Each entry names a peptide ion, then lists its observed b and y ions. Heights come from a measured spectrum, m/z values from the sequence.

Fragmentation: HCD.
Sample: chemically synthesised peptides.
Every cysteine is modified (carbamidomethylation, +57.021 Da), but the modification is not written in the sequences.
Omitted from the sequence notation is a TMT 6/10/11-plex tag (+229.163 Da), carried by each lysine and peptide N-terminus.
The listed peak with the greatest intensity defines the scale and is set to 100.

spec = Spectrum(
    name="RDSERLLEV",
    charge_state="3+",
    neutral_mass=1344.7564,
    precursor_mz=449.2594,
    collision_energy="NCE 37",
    peakList=[
    (118.09, 80, "y1"),
    (193.64, 40, "b1^2"),
    (251.15, 100, "b2^2"),
    (294.67, 10, "b3^2"),
    (359.19, 40, "b4^2"),
    (437.24, 40, "b5^2"),
    (493.78, 20, "b6^2"),
    (550.32, 40, "b7^2"),
    (614.85, 20, "b8^2"),
    (629.40, 20, "y5"),
    (845.47, 30, "y7"),
    (960.50, 10, "y8")
]
)

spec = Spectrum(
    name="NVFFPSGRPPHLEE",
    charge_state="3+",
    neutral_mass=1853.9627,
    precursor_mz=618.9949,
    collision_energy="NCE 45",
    peakList=[
    (148.06, 6, "y1"),
    (344.21, 83, "b1"),
    (443.28, 100, "b2"),
    (527.25, 3, "y4"),
    (567.82, 13, "b8^2"),
    (590.35, 56, "b3"),
    (616.34, 3, "b9^2"),
    (624.30, 3, "y5"),
    (721.35, 8, "y6"),
    (733.40, 1, "b11^2"),
    (737.42, 14, "b4"),
    (934.47, 1, "y8"),
    (978.52, 1, "b7"),
    (1021.51, 2, "y9"),
    (1118.56, 4, "y10")
]
)

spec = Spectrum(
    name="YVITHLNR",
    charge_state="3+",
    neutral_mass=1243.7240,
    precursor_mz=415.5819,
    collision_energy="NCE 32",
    peakList=[
    (175.12, 17, "y1"),
    (270.16, 38, "y4^2"),
    (289.16, 19, "y2"),
    (320.68, 11, "y5^2"),
    (377.22, 1, "y6^2"),
    (393.23, 46, "b1"),
    (402.25, 73, "y3"),
    (422.25, 5, "b5^2"),
    (426.76, 2, "y7^2"),
    (492.30, 100, "b2"),
    (539.30, 51, "y4"),
    (605.39, 45, "b3"),
    (640.35, 38, "y5"),
    (706.43, 30, "b4"),
    (753.44, 6, "y6"),
    (852.51, 3, "y7")
]
)

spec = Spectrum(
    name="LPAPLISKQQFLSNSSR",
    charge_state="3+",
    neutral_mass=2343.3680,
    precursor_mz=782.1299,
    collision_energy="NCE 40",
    peakList=[
    (175.12, 37, "y1"),
    (262.15, 5, "y2"),
    (343.25, 100, "b1"),
    (349.18, 7, "y3"),
    (440.31, 11, "b2"),
    (463.23, 4, "y4"),
    (511.34, 30, "b3"),
    (550.26, 12, "y5"),
    (639.93, 4, "b8^2"),
    (663.34, 9, "y6"),
    (703.96, 4, "b9^2"),
    (712.40, 5, "y10^2"),
    (721.48, 14, "b5"),
    (755.91, 13, "y11^2"),
    (767.99, 7, "b10^2"),
    (810.41, 11, "y7"),
    (812.45, 10, "y12^2"),
    (834.57, 4, "b6"),
    (841.52, 4, "b11^2"),
    (917.52, 53, "y14^2"),
    (938.47, 9, "y8"),
    (953.04, 11, "y15^2"),
    (1001.57, 44, "y16^2"),
    (1066.53, 17, "y9"),
    (1423.79, 4, "y10"),
    (1510.82, 15, "y11"),
    (1623.90, 4, "y12"),
    (1834.04, 4, "y14")
]
)

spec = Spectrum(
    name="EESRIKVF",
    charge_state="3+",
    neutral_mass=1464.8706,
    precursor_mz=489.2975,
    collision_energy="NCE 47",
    peakList=[
    (166.09, 21, "y1"),
    (265.15, 9, "y2"),
    (359.21, 88, "b1"),
    (366.20, 47, "b4^2"),
    (446.30, 3, "y5^2"),
    (488.26, 100, "b2"),
    (489.82, 21, "y6^2"),
    (554.34, 9, "y7^2"),
    (575.29, 43, "b3"),
    (622.41, 34, "y3"),
    (735.50, 19, "y4"),
    (844.47, 29, "b5")
]
)

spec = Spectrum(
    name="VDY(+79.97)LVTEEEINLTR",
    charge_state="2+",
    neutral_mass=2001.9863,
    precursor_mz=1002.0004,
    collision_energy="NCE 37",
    peakList=[
    (175.12, 42, "y1"),
    (276.17, 12, "y2"),
    (329.24, 48, "b1"),
    (389.25, 10, "y3"),
    (444.27, 100, "b2"),
    (503.29, 18, "y4"),
    (616.38, 36, "y5"),
    (687.30, 35, "b3"),
    (745.42, 23, "y6"),
    (800.38, 36, "b4"),
    (874.46, 25, "y7"),
    (899.45, 46, "b5"),
    (1000.50, 10, "b6"),
    (1003.51, 11, "y8"),
    (1104.55, 28, "y9"),
    (1129.54, 12, "b7"),
    (1203.62, 24, "y10"),
    (1258.58, 11, "b8"),
    (1316.71, 12, "y11"),
    (1387.62, 11, "b9"),
    (1500.71, 3, "b10"),
    (1559.74, 16, "y12"),
    (1614.75, 3, "b11"),
    (1674.76, 10, "y13"),
    (1828.88, 4, "b13")
]
)

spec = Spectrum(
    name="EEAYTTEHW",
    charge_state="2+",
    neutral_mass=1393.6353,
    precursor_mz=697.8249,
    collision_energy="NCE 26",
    peakList=[
    (205.10, 2, "y1"),
    (342.16, 34, "y2"),
    (359.21, 2, "b1"),
    (471.20, 4, "y3"),
    (488.26, 3, "b2"),
    (559.29, 8, "b3"),
    (572.25, 3, "y4"),
    (595.78, 55, "b8^2"),
    (673.29, 2, "y5"),
    (722.36, 11, "b4"),
    (823.40, 14, "b5"),
    (924.45, 16, "b6"),
    (1053.49, 100, "b7"),
    (1190.55, 4, "b8")
]
)

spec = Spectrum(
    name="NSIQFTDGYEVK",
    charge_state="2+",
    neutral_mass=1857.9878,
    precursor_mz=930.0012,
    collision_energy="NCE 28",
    peakList=[
    (376.28, 50, "y1"),
    (431.25, 25, "b2"),
    (475.34, 50, "y2"),
    (544.33, 50, "b3"),
    (672.39, 25, "b4"),
    (824.47, 100, "y5"),
    (1035.53, 75, "b7"),
    (1187.61, 25, "y8"),
    (1315.67, 25, "y9")
]
)

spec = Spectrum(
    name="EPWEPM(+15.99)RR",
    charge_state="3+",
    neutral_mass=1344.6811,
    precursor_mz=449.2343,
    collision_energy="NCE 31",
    peakList=[
    (166.11, 7, "y2^2"),
    (175.12, 33, "y1"),
    (288.16, 87, "y4^2"),
    (331.22, 13, "y2"),
    (359.21, 73, "b1"),
    (456.27, 27, "b2"),
    (494.25, 20, "y7^2"),
    (575.31, 13, "y4"),
    (586.29, 7, "b7^2"),
    (642.34, 87, "b3"),
    (771.39, 100, "b4")
]
)

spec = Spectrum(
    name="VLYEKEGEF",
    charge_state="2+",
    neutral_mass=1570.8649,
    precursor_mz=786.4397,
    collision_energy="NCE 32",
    peakList=[
    (166.09, 3, "y1"),
    (329.24, 78, "b1"),
    (442.32, 49, "b2"),
    (546.35, 25, "b5^2"),
    (605.39, 26, "b3"),
    (610.87, 62, "b6^2"),
    (639.38, 17, "b7^2"),
    (703.90, 100, "b8^2"),
    (734.43, 37, "b4"),
    (838.45, 38, "y5"),
    (967.49, 34, "y6"),
    (1130.56, 59, "y7"),
    (1243.64, 99, "y8")
]
)

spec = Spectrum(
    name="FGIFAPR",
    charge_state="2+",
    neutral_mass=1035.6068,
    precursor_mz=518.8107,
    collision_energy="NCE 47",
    peakList=[
    (175.12, 48, "y1"),
    (272.17, 38, "y2"),
    (343.21, 11, "y3"),
    (377.24, 23, "b1"),
    (434.26, 92, "b2"),
    (490.28, 11, "y4"),
    (547.34, 100, "b3"),
    (603.36, 3, "y5"),
    (660.38, 15, "y6"),
    (694.41, 41, "b4"),
    (765.45, 5, "b5")
]
)

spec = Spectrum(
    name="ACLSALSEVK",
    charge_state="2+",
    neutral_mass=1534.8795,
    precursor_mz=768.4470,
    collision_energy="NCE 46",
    peakList=[
    (301.21, 78, "b1"),
    (376.28, 42, "y1"),
    (461.24, 100, "b2"),
    (475.34, 20, "y2"),
    (574.32, 42, "b3"),
    (604.39, 6, "y3"),
    (661.35, 74, "b4"),
    (691.42, 11, "y4"),
    (732.39, 38, "b5"),
    (804.50, 4, "y5"),
    (845.48, 15, "b6"),
    (875.54, 2, "y6"),
    (932.51, 7, "b7"),
    (962.57, 2, "y7"),
    (1061.55, 3, "b8")
]
)